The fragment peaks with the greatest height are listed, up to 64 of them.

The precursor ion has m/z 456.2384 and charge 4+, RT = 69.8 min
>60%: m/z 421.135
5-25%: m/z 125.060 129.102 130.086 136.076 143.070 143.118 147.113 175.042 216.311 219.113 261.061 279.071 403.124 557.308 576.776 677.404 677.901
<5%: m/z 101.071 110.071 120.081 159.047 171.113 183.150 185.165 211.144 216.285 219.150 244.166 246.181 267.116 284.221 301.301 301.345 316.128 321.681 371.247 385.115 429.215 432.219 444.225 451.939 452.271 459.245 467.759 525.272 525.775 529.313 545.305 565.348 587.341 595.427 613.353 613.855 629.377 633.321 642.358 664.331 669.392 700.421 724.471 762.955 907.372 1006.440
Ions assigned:
101.071: immonium Q
120.081: immonium F
129.102: y1-H2O
130.086: y1-NH3
147.113: y1
246.181: y2
444.225: b3
459.245: y7-NH3++
467.759: y7++
525.272: y8++
525.775: y8++ iso1
529.313: a4
557.308: b4
576.776: y9++
633.321: y10++
677.404: y5
Peptide call: KWELICDQERFQVK
Certainty: confident, 99%
Modifications: none
Chemical formula: C82H128N22O23S
Calculated monoisotopic mass: 1820.9243 Da
Matched intensity: 19%
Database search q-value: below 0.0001
Measured neutral mass: 1820.924 Da

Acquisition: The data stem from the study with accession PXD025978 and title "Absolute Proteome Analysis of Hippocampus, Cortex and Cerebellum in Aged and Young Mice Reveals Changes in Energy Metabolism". The specimen is from Mus musculus. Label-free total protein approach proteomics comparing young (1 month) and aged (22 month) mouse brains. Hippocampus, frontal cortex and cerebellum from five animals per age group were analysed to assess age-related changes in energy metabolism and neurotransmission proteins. Sample conditions: strain: C57BL/10J; extract: SDS lysate, MED FASP LysC and trypsin digest. enzyme=trypsin. Tandem mass spectra were obtained on Q Exactive HF by means of HCD fragmentation.